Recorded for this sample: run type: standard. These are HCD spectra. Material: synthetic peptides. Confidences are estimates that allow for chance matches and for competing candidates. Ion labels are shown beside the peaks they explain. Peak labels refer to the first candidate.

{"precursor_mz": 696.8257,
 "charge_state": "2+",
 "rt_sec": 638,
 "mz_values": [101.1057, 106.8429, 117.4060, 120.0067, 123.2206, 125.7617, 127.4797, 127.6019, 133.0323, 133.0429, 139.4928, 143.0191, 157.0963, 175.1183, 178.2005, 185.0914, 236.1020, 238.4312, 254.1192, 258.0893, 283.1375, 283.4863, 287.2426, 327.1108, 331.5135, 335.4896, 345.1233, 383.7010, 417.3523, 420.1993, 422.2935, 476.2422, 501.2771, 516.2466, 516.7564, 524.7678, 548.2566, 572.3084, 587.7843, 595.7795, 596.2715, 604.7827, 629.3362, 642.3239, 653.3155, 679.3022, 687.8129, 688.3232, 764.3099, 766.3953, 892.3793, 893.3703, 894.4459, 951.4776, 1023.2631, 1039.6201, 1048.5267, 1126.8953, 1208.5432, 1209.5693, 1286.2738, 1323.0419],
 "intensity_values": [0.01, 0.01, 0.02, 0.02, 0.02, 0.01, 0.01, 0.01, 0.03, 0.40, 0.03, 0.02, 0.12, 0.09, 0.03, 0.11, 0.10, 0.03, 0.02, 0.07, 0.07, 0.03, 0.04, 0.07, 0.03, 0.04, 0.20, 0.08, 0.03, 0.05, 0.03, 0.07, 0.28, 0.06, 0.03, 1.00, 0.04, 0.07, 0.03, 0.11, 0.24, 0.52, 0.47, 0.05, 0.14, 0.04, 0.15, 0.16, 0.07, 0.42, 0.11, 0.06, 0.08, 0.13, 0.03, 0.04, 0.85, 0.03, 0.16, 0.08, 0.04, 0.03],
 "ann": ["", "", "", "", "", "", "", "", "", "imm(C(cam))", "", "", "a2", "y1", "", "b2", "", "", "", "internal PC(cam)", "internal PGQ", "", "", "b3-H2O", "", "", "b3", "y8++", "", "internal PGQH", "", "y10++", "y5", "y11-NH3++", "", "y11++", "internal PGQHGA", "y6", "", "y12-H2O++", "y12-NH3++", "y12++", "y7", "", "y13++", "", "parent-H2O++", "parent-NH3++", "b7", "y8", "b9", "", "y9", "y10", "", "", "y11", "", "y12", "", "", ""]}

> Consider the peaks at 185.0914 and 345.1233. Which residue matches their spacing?
The separation is 160.0319, consistent with cysteine (C) with carbamidomethylation at residue mass 160.0306.

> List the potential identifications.
- SPC(cam)PGQHGAPASAR, 0.99

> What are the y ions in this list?
y1, y5, y6, y7, y8, y9, y10, y11, y12 and y13.

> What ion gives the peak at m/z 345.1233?
m/z 345.1233 is assigned as b3, that is, the first 3 residues (SPC), charge 1+.

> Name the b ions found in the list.
b2, b3, b7 and b9.

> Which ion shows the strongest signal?
Ion: y11++. m/z: 524.7678. Corresponds to the last 11 residues (PGQHGAPASAR), charge 2+.